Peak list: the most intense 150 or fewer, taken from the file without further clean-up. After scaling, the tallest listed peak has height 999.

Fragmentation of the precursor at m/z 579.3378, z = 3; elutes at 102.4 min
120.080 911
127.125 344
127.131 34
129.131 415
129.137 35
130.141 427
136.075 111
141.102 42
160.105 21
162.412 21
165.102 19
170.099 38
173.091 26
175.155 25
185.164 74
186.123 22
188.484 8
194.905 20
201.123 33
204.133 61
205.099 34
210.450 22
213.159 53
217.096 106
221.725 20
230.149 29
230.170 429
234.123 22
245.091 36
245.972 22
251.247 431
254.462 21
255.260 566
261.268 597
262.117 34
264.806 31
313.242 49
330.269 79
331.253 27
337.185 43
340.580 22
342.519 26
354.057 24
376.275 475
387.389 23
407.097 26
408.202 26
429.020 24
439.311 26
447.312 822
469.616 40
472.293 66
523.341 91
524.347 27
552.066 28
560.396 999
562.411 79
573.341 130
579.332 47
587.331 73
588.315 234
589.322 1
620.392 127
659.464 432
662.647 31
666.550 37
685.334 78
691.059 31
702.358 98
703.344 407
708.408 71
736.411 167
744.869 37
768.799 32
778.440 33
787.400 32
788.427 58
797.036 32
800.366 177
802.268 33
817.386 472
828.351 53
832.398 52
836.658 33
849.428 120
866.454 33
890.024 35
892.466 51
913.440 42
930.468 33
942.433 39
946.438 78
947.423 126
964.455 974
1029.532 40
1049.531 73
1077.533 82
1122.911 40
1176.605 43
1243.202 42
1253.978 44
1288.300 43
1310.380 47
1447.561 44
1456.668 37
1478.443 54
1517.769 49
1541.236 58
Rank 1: FNDK[TMT6plex]DDIVIAK[TMT6plex]
Confidence in the match: 99%
Lower-ranked matches: none
Chemical formula: C73[13C]8H132N16[15N]2O23
Theoretical neutral mass: 1734.9922 Da
Precursor error: -0.4 ppm
Backbone bonds with an ion: 7 of 10
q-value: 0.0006
Neutral mass: 1734.992 Da
Residues the ladder does not order: F1-N2, D3-D5
Fragment assignments: imm. F (120.08), reporter ion (127.13), reporter ion (127.13), reporter ion (129.13), reporter ion (129.14), reporter ion (130.14), internal IV-CO (185.16), internal IV (213.16), intact tag (230.17), a2 (234.12), b2-NH3 (245.09), b2 (262.12), y1 (376.28), y2 (447.31), y3 (560.40), internal NDK[TMT6plex] (587.33), internal DK[TMT6plex]D (588.32), internal DK[TMT6plex]D 13C (589.32), y4 (659.46), internal NDK[TMT6plex]D (702.36), internal DK[TMT6plex]DD (703.34), b5-NH3 (832.40), b5 (849.43), b6-H2O (946.44), b6-NH3 (947.42), b6 (964.46), b7 (1077.53), b8 (1176.61)

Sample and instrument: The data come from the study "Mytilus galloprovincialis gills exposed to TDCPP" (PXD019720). Organism of origin: Mytilus galloprovincialis. Recorded for this sample: run type: fraction series; material: gills; mixed conditions: control, solvent control (acetone) and TDCPP 10 µg/L at 7 and 28 days; extract: high pH reversed-phase peptide fraction; fraction: fraction 3. The digesting enzyme was trypsin. Instrument: LTQ Orbitrap Elite.